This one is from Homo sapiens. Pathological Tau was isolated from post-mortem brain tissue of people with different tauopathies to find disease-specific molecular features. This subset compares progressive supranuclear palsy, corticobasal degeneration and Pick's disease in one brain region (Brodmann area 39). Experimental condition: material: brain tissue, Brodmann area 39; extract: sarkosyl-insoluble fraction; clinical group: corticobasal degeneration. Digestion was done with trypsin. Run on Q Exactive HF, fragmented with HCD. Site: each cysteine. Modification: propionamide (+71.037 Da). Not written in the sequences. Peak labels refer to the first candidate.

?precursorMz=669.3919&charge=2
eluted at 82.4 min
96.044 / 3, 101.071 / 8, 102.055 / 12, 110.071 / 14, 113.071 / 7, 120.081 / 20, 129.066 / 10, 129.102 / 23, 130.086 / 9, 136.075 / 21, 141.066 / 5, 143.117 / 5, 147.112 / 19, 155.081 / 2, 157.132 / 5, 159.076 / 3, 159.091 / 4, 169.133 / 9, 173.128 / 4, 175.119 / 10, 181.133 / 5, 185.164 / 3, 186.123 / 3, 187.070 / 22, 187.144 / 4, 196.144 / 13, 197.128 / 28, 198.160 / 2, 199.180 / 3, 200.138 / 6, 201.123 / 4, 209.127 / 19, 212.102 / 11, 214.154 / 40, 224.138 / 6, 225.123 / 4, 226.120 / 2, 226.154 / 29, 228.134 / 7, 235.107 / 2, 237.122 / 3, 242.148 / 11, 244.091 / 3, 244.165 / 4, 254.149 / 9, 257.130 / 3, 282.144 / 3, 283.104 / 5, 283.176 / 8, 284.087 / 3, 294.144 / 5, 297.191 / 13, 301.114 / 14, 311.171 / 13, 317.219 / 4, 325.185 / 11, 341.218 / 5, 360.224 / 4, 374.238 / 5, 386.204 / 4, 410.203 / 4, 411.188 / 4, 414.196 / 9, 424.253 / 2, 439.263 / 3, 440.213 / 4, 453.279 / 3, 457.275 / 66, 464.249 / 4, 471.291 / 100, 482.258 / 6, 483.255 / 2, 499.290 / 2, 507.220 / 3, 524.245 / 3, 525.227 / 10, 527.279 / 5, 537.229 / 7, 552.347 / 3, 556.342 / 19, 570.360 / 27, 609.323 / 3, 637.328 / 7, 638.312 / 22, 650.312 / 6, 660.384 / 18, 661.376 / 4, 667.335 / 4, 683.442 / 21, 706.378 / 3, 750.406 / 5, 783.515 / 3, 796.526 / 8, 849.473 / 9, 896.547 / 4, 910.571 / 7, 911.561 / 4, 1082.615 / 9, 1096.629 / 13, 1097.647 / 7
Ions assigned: 147.112 is y1 +K, 317.219 is y3 +GI, 374.238 is y4 +G, 471.291 is y5 +P, 570.360 is y6 +V, 683.442 is y7 +I, 796.526 is y8 +L, 910.571 is y9 +N, 1096.629 is y11 +GE, 242.148 is b2 +QI, 129.102 is y1-H2O, 130.086 is y1-NH3, 224.138 is b2-H2O, 225.123 is b2-NH3, 282.144 is b3-NH3, 410.203 is b4-H2O, 411.188 is b4-NH3, 524.245 is b5-H2O, 525.227 is b5-NH3, 637.328 is b6-H2O, 638.312 is b6-NH3, 750.406 is b7-H2O, 849.473 is b8-H2O, 101.071 is a1, 214.154 is a2, 660.384 is precursor-H2O^2+, 212.102 is int. PGG, 228.134 is int. GGI, 254.149 is int. VPG, 283.104 is int. GEN-H2O, 301.114 is int. GEN, 311.171 is int. VPGG, 325.185 is int. PGGI, 341.218 is int. NLI, 414.196 is int. IGEN, 102.055 is immonium E
Match: QIGENLIVPGGIK (confidence 99%)
Modified residues: none
Chemical formula: C60H104N16O18
Theoretical neutral mass: 1336.7715 Da
Explained intensity: 50%
Backbone bonds with an ion: 9 of 12
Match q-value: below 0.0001
Taxon: Homo sapiens
Measured neutral mass: 1336.769 Da
Order not shown by the fragments: Q1-I2, G3-E4, G11-I12